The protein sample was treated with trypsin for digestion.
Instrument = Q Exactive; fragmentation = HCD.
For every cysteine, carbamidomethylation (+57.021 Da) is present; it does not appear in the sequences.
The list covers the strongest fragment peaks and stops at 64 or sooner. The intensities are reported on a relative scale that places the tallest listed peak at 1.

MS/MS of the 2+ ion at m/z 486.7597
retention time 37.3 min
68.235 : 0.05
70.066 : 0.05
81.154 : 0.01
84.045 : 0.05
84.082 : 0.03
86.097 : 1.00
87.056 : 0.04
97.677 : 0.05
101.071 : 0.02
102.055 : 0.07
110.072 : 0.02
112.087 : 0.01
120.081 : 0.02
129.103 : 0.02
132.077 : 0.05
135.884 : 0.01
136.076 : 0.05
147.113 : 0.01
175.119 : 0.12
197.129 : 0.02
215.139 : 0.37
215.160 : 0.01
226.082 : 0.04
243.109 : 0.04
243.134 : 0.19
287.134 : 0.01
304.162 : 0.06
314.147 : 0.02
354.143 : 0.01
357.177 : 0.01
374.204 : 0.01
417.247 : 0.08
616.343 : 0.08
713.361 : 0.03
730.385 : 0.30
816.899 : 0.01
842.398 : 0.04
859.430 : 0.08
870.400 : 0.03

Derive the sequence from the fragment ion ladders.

Precursor (2+) at m/z 486.7597: neutral mass 971.505 Da.

For the y series, read from the C-terminus and start from water plus a proton (19.018):
y1 175.119: +156.101 = R
y2 304.162: +129.043 = E
y3 417.247: +113.085 = L/I
y5 616.343: +199.096 = a gap that fits A + Q (order open)
y6 730.385: +114.042 = N
y7 859.430: +129.045 = E
Beyond the last y ion, up to the whole peptide (MH+): 113.08 = L/I

The b-ion series, read from the N-terminus, with a start of 1.007 (one proton):
b2 243.134: +242.127 = a gap that fits E + L/I, or K + N (order open)
b3 357.177: +114.043 = N

Sequence with mass gaps: LEN<gap 199.096>LER. I and L are not distinguished.

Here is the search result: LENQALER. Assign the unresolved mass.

Gap 199.096 -> QA (199.096)
Calculated mass 971.504 Da; observed 971.505 Da.

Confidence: 99%
Fragment ions: 175.119 y1, 304.162 y2, 417.247 y3, 616.343 y5, 730.385 y6, 859.430 y7, 243.134 b2, 357.177 b3, 287.134 y2-NH3, 713.361 y6-NH3, 842.398 y7-NH3, 215.139 a2, 243.109 internal NQ, 314.147 internal NQA, 84.045 immonium E-H2O, 86.097 immonium L/I, 87.056 immonium N, 101.071 immonium Q, 102.055 immonium E, 112.087 immonium R-NH3